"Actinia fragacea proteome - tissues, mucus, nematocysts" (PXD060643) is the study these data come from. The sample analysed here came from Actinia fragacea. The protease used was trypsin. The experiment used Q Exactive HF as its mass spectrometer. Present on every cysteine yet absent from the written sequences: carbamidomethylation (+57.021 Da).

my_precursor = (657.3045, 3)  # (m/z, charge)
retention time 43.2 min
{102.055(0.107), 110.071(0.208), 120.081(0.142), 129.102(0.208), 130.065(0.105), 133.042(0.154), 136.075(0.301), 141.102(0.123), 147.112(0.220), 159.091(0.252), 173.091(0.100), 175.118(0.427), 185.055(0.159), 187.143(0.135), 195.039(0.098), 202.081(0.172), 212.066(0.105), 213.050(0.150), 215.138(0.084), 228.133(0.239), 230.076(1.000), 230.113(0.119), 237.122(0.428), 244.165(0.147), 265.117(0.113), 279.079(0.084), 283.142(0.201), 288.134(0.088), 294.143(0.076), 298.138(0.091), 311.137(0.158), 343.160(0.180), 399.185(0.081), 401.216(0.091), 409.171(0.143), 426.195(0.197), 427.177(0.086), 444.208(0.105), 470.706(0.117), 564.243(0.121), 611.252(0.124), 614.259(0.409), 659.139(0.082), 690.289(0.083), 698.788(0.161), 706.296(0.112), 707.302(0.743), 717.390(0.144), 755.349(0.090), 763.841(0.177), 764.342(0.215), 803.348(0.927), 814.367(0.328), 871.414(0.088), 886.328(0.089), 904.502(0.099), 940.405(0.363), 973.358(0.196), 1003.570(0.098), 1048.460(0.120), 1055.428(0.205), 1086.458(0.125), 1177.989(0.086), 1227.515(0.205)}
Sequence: DNLTLWTADHPSEEADR
ID confidence: 99%
Other possibilities: -
Cleavages seen: 10 of 16 | Source protein: 14-3-3-like protein (LOC116304787, A0A6P8IWK4) | Position in protein: 229-245 | Measured neutral mass: 1968.892 Da
Annotation: 230.076 b2; 803.348 y7; 707.302 y12++; 175.118 y1; 614.259 y11++; 940.405 y8; 814.367 y14++; 159.091 imm W; 228.133 NL internal; 764.342 y13++ isotope; 110.071 imm H; 1227.515 y11; 1055.428 y9; 426.195 b4-H2O; 343.160 b3; 763.841 y13++; 202.081 a2; 698.788 y12-NH3++; 213.050 b2-NH3; 187.143 LT-CO internal; 470.706 y8++; 706.296 y6; 102.055 imm E; 444.208 b4; 212.066 b2-H2O; 173.091 TA internal; 401.216 TLW internal; 288.134 WT internal; 427.177 b4-NH3; 215.138 LT internal